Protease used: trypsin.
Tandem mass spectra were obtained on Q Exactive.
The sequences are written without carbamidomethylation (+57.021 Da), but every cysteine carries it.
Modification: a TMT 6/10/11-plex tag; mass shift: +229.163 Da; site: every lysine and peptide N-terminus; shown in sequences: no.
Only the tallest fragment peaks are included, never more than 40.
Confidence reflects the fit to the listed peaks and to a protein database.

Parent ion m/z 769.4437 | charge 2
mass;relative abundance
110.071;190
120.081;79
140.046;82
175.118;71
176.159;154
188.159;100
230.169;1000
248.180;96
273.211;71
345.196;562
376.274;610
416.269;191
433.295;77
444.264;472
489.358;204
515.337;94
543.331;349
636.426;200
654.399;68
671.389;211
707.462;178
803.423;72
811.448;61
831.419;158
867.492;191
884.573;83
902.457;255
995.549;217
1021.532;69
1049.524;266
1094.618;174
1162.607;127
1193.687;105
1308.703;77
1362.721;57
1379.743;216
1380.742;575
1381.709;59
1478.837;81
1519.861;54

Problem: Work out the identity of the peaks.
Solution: 376.274 y1 +K; 489.358 y2 +I; 636.426 y3 +F; 707.462 y4 +A; 867.492 y5 +C; 995.549 y6 +Q; 1094.618 y7 +V; 1193.687 y8 +V; 345.196 b1 +D; 444.264 b2 +V; 543.331 b3 +V; 671.389 b4 +Q; 831.419 b5 +C; 902.457 b6 +A; 1049.524 b7 +F; 1162.607 b8 +I; 416.269 a2; 515.337 a3; 803.423 a5; 1021.532 a7; 120.081 imm F; 230.169 whole tag

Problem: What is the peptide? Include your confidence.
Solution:
1) DVVQCAFIK 99%

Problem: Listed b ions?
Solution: b1, b2, b3, b4, b5, b6, b7 and b8.

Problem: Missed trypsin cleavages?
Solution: None were missed.

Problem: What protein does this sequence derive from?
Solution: Malate dehydrogenase (NEMVEDRAFT_v1g248519, A7T1J0), residues 276 to 284; the same sequence is also encoded elsewhere (other genes: 1).

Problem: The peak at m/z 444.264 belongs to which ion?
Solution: The ion observed at m/z 444.264 is b2. It represents the first 2 residues (DV), charge 1+.